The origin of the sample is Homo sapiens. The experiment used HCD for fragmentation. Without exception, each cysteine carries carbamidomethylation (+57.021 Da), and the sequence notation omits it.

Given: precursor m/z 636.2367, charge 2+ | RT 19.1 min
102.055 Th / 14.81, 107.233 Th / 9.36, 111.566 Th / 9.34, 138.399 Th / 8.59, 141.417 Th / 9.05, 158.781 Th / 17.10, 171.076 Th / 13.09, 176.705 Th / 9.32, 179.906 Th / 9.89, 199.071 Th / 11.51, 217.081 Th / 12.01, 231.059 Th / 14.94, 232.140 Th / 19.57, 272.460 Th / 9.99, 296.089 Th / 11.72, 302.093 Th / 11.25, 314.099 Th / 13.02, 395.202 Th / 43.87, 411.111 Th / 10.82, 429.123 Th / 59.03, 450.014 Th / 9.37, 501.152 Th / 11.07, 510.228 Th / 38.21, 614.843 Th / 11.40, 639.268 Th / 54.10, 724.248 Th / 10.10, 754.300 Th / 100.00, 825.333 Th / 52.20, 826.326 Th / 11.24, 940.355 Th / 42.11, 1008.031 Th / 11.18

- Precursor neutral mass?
  1270.459 Da, which is the difference m/z − 1.00728 multiplied by 2.

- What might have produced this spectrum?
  {"ESDDADEDYGR": 0.99}

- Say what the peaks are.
  102.055 → a1
199.071 → b2-18
217.081 → b2
231.059 → int DD
232.140 → y2
314.099 → b3-18
395.202 → y3
429.123 → b4-18
510.228 → y4
639.268 → y5
754.300 → y6
825.333 → y7
940.355 → y8

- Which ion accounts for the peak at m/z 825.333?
  The peak at m/z 825.333 comes from y7, that is, the last 7 residues (ADEDYGR), charge 1+.

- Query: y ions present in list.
  y2, y3, y4, y5, y6, y7 and y8.